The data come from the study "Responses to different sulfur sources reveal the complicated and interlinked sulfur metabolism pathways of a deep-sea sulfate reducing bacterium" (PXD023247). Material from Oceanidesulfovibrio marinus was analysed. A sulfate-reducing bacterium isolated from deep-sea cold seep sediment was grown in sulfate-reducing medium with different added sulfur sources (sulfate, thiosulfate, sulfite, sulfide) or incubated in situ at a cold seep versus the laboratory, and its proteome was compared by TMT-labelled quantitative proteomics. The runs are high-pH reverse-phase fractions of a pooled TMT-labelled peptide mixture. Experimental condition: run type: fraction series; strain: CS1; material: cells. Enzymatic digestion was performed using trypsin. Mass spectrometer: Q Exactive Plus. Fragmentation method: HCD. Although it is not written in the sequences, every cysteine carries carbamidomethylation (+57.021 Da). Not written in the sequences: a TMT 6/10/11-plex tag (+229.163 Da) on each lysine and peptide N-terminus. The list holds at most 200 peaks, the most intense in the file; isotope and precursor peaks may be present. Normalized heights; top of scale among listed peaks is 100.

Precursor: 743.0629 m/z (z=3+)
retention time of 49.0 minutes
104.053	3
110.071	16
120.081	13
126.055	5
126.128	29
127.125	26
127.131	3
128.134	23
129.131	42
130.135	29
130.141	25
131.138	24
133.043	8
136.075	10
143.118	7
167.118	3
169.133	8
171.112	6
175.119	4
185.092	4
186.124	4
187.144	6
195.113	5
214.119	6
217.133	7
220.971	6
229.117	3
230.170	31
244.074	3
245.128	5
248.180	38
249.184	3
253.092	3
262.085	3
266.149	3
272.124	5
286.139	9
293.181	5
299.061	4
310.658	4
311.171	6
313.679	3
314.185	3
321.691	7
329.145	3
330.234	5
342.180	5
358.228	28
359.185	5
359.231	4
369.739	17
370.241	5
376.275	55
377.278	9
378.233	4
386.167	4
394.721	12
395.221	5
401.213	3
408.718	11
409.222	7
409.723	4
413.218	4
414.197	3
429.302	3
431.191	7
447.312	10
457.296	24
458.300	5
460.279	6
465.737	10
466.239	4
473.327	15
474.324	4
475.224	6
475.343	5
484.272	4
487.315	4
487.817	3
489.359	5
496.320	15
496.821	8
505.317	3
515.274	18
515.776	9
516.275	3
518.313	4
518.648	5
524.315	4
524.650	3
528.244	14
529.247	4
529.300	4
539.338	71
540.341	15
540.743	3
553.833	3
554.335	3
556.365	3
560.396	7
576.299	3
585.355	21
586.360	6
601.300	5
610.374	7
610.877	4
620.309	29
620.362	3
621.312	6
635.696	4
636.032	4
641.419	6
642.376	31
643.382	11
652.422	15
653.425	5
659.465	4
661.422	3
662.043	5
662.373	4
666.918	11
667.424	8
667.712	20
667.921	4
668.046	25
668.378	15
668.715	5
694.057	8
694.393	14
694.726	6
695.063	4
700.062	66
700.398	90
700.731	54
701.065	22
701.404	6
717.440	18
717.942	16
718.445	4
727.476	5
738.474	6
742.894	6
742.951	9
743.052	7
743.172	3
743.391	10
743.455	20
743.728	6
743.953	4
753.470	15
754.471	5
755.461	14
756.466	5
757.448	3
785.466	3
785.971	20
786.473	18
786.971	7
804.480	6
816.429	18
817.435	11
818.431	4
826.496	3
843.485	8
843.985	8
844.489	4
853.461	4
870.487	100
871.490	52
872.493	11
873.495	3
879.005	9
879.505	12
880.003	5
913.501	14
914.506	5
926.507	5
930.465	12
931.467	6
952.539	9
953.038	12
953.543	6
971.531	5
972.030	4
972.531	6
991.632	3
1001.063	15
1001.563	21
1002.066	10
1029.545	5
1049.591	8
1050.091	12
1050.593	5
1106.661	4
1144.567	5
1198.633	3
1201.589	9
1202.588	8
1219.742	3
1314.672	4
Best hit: VMCPVNVDGLCTIYK, secure
Molecular formula: C92[13C]8H165N21[15N]2O27S3; Calculated mass: 2226.1616 Da; Precursor error: +2.3 ppm; Intensity explained: 28%; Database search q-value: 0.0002; Protein: YkgJ family cysteine cluster protein (DQK91_01895, A0A6P1ZQY3); Protein's organism: Oceanidesulfovibrio marinus; Residues whose order the peaks leave open: V1-M2, P4-V5
Fragment annotation:
mz,ion
104.053,immonium M
126.128,reporter
127.125,reporter
127.131,reporter
128.134,reporter
129.131,reporter
130.135,reporter
130.141,reporter
131.138,reporter
133.043,immonium C(cam)
136.075,immonium Y
230.170,tag ion
272.124,int(VDG)
286.139,int(DGL)
311.171,int(PVN)
329.145,int(NVD)
376.275,y1
377.278,y1 iso1
386.167,int(NVDG)
460.279,b2
539.338,y2
540.341,y2 iso1
620.309,b3
621.312,b3 iso1
652.422,y3
653.425,y3 iso1
753.470,y4
754.471,y4 iso1
816.429,b5
817.435,b5 iso1
818.431,b5 iso2
913.501,y5
914.506,y5 iso1
930.465,b6
931.467,b6 iso1
1029.545,b7
1144.567,b8
1198.633,y8
1201.589,b9
1202.588,b9 iso1
1314.672,b10